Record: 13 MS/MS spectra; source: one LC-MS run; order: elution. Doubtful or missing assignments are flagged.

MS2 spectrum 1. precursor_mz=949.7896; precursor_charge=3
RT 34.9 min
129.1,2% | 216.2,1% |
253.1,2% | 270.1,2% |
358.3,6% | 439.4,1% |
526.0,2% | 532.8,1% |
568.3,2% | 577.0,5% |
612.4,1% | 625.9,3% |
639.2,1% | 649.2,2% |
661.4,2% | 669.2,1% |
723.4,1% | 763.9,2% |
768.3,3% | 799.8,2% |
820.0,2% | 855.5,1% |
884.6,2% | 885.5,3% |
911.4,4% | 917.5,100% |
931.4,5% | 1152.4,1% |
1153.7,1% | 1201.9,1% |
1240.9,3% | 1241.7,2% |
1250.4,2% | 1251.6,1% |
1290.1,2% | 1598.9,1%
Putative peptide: IRPETAPSETVSEEAPAAES[Phospho]PRSSLR 70% / IRPETAPSETVSEEAPAAESPRS[Phospho]SLR 5% / IRPETAPSETVSEEAPAAESPRSS[Phospho]LR 5% / other 20%
Same sequence; the site is what is uncertain.
Annotation under the best match: [(799.8, "b15^2+"), (577.0, "y11-H3PO4^2+"), (917.5, "p-H3PO4^3+")]

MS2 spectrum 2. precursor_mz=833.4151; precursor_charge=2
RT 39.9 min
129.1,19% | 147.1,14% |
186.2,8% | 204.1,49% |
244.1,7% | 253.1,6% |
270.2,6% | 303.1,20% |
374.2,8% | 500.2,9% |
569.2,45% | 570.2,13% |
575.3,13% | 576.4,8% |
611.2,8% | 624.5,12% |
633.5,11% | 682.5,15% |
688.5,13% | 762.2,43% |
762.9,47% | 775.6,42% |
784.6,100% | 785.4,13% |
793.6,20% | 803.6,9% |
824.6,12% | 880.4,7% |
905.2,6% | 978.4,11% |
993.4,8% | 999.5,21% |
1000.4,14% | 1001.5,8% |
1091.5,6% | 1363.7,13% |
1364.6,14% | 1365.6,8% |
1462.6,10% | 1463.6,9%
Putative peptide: LRETS[Phospho]PVDISNAVGK 90% / LRET[Phospho]SPVDISNAVGK 5%
Same sequence; the site is what is uncertain.
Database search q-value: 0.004
Annotation under the best match: [(147.1, "y1"), (204.1, "y2"), (303.1, "y3"), (374.2, "y4"), (575.3, "y6"), (688.5, "y7"), (803.6, "y8"), (999.5, "y10"), (270.2, "b2"), (500.2, "b4"), (978.4, "b8"), (1091.5, "b9"), (1363.7, "b12"), (682.5, "b12^2+"), (1462.6, "b13"), (129.1, "y1-H2O"), (186.2, "y2-H2O"), (253.1, "b2-NH3"), (569.2, "b5-H3PO4"), (880.4, "b8-H3PO4"), (993.4, "b9-H3PO4"), (633.5, "b12-H3PO4^2+"), (1364.6, "b13-H3PO4"), (784.6, "p-H3PO4^2+"), (824.6, "p-H2O^2+"), (570.2, "b5-H3PO4 M+1"), (1000.4, "y10 M+1"), (1365.6, "b13-H3PO4 M+1"), (1463.6, "b13 M+1")]

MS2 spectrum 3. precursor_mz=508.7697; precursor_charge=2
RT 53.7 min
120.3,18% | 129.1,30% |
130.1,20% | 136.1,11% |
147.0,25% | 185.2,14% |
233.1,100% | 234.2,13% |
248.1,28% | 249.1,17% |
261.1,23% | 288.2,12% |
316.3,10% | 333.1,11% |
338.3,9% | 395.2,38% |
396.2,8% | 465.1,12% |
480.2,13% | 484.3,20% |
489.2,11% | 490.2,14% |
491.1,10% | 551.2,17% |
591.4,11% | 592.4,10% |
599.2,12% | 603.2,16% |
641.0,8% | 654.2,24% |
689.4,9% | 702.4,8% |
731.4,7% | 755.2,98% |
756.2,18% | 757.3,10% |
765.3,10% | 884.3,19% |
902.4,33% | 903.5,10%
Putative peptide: IFTCGVFTK as its M+1 isotope 99%
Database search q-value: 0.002
Annotation: [(147.0, "y1"), (248.1, "y2"), (395.2, "y3"), (551.2, "y5"), (654.2, "y6"), (755.2, "y7"), (902.4, "y8"), (261.1, "b2"), (465.1, "b4"), (129.1, "y1-H2O"), (884.3, "y8-H2O"), (603.2, "b6-H2O"), (233.1, "a2"), (396.2, "y3 M+1"), (756.2, "y7 M+1"), (903.5, "y8 M+1")]

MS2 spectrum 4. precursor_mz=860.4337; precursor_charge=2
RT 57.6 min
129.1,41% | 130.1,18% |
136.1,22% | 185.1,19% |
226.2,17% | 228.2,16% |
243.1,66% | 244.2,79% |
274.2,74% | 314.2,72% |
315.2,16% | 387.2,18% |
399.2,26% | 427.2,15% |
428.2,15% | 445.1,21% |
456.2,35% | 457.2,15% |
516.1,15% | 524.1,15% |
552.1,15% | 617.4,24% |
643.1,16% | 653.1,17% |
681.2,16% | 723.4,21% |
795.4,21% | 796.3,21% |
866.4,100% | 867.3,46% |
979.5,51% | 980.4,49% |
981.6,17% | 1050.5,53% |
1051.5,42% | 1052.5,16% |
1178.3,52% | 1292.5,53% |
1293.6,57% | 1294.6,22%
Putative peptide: IEAIN[Deamidated]QAIANEYDVR 60% / IEAINQ[Deamidated]AIANEYDVR 20% / IEAINQAIAN[Deamidated]EYDVR 10% / IEAINQAIANEYDVR as its M+1 isotope 5%
Annotation under the best match: [(274.2, "y2"), (552.1, "y4"), (681.2, "y5"), (795.4, "y6"), (866.4, "y7"), (979.5, "y8"), (1050.5, "y9"), (1293.6, "y11"), (243.1, "b2"), (314.2, "b3"), (427.2, "b4"), (524.1, "b5-H2O"), (653.1, "b6-NH3"), (723.4, "b7-H2O"), (399.2, "a4"), (136.1, "imm(Y)"), (867.3, "y7 M+1"), (1051.5, "y9 M+1"), (1294.6, "y11 M+1")]

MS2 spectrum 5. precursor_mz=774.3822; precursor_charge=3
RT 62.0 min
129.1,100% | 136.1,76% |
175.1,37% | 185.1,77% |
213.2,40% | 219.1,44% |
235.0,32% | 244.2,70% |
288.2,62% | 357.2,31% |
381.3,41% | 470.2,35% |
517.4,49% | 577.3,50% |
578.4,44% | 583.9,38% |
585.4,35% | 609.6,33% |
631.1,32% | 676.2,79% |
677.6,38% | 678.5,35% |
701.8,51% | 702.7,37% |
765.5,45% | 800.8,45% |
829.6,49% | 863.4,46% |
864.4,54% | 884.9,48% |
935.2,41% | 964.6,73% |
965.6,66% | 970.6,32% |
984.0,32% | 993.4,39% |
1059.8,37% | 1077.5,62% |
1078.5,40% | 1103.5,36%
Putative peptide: KLILQGDC[Trioxidation]GGGKGFHTGGGVDTR 40% / other 60%
Annotation: [(175.1, "y1"), (1103.5, "y11"), (701.8, "y15^2+"), (863.4, "y18^2+"), (984.0, "y20^2+"), (517.4, "b10^2+"), (609.6, "b12^2+")]

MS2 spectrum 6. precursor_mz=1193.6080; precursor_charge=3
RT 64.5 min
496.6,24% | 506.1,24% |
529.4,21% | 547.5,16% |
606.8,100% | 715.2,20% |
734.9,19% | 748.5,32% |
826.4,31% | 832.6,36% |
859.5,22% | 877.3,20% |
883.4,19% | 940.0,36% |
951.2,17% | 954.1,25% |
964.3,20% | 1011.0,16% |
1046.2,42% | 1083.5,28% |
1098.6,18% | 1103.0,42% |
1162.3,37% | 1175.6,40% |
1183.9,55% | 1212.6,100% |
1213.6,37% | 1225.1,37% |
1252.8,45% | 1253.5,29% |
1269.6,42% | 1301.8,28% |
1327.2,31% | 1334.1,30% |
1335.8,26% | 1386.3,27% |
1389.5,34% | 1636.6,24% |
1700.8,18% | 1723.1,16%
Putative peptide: LEEERHNLITEMVGLNPDFKPPADYKPPATR as its M+1 isotope 90%
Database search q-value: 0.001
Annotation: [(832.6, "y7"), (1212.6, "y11"), (606.8, "y11^2+"), (964.3, "y17^2+"), (1335.8, "y24^2+"), (748.5, "b12^2+"), (826.4, "b14^2+"), (883.4, "b15^2+"), (940.0, "b16^2+"), (1046.2, "b18^2+"), (1183.9, "b20^2+"), (1098.6, "y10-NH3 or y20-H2O^2+"), (1213.6, "y11 M+1")]

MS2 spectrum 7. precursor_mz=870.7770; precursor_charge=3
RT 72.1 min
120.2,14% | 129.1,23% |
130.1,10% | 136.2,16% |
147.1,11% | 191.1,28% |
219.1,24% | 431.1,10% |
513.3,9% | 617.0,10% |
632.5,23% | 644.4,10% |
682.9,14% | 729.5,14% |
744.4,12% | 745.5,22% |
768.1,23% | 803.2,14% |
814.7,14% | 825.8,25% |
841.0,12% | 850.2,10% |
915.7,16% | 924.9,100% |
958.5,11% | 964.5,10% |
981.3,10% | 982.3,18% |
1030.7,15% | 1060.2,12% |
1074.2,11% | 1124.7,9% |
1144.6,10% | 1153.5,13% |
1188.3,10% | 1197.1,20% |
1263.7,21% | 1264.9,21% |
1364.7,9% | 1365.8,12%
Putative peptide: AFSGGNDNPTN[Deamidated]GLTPHQSQILSLIK 80% / other 20%
Annotation: [(147.1, "y1"), (814.7, "y7"), (1263.7, "y11"), (632.5, "y11^2+"), (1364.7, "y12"), (682.9, "y12^2+"), (768.1, "y14^2+"), (825.8, "y15^2+"), (924.9, "y17^2+"), (617.0, "y17^3+"), (1124.7, "y21^2+"), (1153.5, "y22^2+"), (219.1, "b2"), (129.1, "y1-H2O"), (915.7, "y17-H2O^2+"), (191.1, "a2"), (120.2, "imm(F)")]

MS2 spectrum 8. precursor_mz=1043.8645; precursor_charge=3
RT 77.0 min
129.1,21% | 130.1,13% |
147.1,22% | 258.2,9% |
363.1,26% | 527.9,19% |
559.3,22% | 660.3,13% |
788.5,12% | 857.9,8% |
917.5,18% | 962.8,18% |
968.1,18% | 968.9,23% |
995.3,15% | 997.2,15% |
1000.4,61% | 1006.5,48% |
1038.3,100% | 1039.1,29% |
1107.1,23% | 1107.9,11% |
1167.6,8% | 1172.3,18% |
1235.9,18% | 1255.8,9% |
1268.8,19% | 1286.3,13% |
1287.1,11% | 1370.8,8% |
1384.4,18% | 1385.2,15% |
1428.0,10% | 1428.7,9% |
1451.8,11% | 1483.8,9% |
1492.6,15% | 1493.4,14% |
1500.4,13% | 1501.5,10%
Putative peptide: M[Oxidation]PCT[Dehydrated]EDYLSLILNRLCVLHEKTPVSEK 10% / M[Oxidation]PCTED[Dehydrated]YLSLILNRLCVLHEKTPVSEK 10% / M[Oxidation]PCTEDYLS[Dehydrated]LILNRLCVLHEKTPVSEK 5% / M[Oxidation]PCTE[Dehydrated]DYLSLILNRLCVLHEKTPVSEK 5% / other 70%
Same sequence; the site is what is uncertain.
Annotation under the best match: [(147.1, "y1"), (363.1, "y3"), (559.3, "y5"), (660.3, "y6"), (788.5, "y7"), (917.5, "y8"), (527.9, "y9^2+"), (1167.6, "y10"), (962.8, "y25^3+"), (1038.3, "b9"), (1107.1, "b19^2+"), (1235.9, "b21^2+"), (1286.3, "b22^2+"), (1384.4, "b24^2+"), (1428.0, "b25^2+"), (1492.6, "b26^2+"), (129.1, "y1-H2O"), (258.2, "y2-H2O"), (857.9, "b22^3+ or y22^3+"), (995.3, "b26^3+ or y26^3+")]

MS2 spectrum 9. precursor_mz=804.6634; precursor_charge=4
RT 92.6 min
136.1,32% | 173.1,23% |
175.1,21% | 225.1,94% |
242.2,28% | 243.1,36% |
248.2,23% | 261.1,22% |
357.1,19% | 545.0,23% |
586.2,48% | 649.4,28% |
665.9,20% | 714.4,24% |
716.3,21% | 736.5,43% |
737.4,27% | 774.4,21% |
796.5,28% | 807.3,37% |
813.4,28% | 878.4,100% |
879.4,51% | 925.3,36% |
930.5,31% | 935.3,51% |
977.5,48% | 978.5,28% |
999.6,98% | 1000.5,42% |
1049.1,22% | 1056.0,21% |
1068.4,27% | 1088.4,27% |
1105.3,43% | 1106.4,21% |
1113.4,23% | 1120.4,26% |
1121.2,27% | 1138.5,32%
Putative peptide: SHPSILKIPNELFYDNELQVAAN[Deamidated]EMITK 85% / other 15%
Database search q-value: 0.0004
Annotation: [(248.2, "y2"), (736.5, "y6"), (807.3, "y7"), (878.4, "y8"), (977.5, "y9"), (1105.3, "y10"), (225.1, "b2"), (935.3, "b16^2+"), (999.6, "b17^2+"), (1120.4, "b19^2+"), (1056.0, "b18^2+ or y18-H2O^2+"), (136.1, "imm(Y)"), (737.4, "y6 M+1"), (879.4, "y8 M+1"), (978.5, "y9 M+1"), (1106.4, "y10 M+1")]

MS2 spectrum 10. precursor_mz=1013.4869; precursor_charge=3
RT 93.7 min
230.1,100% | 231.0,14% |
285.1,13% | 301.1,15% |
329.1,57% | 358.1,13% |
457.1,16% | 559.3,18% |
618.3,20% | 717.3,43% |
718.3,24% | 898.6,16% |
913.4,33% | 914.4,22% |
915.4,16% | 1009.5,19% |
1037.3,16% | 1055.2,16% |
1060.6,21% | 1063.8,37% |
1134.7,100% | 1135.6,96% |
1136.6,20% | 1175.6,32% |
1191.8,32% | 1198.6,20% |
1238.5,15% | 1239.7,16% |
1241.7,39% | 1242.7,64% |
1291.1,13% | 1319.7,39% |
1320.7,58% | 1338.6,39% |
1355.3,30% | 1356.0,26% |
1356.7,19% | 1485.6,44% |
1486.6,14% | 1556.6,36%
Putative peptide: DNVAGVTLPVFEHYQEGGDSYELTGLAR as its M+1 isotope 85% / other 15%
Annotation: [(1009.5, "y9"), (1238.5, "y12"), (898.6, "y16^2+"), (1134.7, "y20^2+"), (1241.7, "y22^2+"), (1291.1, "y23^2+"), (1319.7, "y24^2+"), (1355.3, "y25^2+"), (230.1, "b2"), (329.1, "b3"), (457.1, "b5"), (1242.7, "b12"), (301.1, "a3")]

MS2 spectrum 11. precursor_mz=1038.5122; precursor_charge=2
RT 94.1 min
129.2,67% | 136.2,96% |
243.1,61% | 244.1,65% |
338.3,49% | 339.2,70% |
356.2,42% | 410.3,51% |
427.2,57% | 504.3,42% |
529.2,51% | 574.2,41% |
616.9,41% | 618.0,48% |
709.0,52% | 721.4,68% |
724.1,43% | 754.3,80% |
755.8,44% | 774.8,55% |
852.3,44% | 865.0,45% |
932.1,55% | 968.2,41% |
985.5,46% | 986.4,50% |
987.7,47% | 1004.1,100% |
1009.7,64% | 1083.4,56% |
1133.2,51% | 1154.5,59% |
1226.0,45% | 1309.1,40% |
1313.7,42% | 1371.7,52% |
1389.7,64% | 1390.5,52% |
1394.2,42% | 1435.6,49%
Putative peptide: QNIAFLGPPSQAMW[Dioxidation]ALGDK 35% / other 65%
Annotation: [(721.4, "y6"), (852.3, "y7"), (1389.7, "y13"), (243.1, "b2"), (356.2, "b3"), (427.2, "b4"), (574.2, "b5"), (129.2, "y1-H2O"), (338.3, "b3-H2O"), (339.2, "b3-NH3"), (410.3, "b4-NH3")]

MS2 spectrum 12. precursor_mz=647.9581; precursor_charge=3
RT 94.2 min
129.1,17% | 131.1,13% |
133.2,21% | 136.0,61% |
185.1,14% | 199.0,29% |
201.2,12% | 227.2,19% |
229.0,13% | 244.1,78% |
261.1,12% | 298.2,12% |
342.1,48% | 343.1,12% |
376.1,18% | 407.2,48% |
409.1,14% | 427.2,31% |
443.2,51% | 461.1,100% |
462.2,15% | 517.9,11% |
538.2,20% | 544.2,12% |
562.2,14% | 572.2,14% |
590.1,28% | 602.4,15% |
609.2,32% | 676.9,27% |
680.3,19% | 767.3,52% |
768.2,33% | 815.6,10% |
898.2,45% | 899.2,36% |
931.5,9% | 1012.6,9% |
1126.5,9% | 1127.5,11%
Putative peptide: YD[Dehydrated]DITPEDIMSAAMYPK 80% / YDD[Dehydrated]ITPEDIMSAAMYPK 5% / other 15%
Same sequence; the site is what is uncertain.
Annotation under the best match: [(244.1, "y2"), (407.2, "y3"), (538.2, "y4"), (609.2, "y5"), (680.3, "y6"), (767.3, "y7"), (1126.5, "y10"), (676.9, "y12^2+"), (261.1, "b2"), (131.1, "b2^2+"), (376.1, "b3"), (590.1, "b5"), (129.1, "y1-H2O"), (572.2, "b5-H2O"), (461.1, "a4"), (562.2, "a5"), (898.2, "y8 or b16^2+"), (136.0, "imm(Y)")]

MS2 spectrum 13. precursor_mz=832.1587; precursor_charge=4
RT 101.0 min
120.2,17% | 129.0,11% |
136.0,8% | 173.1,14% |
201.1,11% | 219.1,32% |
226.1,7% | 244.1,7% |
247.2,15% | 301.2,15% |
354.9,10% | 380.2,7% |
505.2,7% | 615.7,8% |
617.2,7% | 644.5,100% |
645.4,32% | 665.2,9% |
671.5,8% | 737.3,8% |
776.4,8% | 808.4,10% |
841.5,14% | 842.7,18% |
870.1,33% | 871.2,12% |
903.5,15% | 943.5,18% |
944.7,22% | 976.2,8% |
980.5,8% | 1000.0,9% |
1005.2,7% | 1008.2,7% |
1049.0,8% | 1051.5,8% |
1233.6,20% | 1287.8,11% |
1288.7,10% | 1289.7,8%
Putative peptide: VFEEYKDFSTQFGPVEC[Dioxidation]LNTRLFLEGPK 35% / other 65%
Annotation: [(244.1, "y2"), (301.2, "y3"), (1287.8, "y11"), (644.5, "y11^2+"), (776.4, "y13^2+"), (247.2, "b2"), (505.2, "b4"), (129.0, "y1-H2O"), (226.1, "y2-H2O"), (943.5, "b16-H2O^2+"), (219.1, "a2"), (120.2, "imm(F)"), (136.0, "imm(Y)"), (1288.7, "y11 M+1")]

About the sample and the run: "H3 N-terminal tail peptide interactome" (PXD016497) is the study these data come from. Organism: Xenopus laevis. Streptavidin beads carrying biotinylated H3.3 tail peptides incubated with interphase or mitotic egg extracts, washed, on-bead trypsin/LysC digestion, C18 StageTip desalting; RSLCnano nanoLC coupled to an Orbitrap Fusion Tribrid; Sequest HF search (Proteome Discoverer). The sample: material: egg extract; extract: biotinylated H3.3 N-terminal tail peptide pull-down, streptavidin beads. Enzyme: trypsin. Fragmentation technique: HCD. Fragment masses are of low resolution, good to about 0.5 m/z.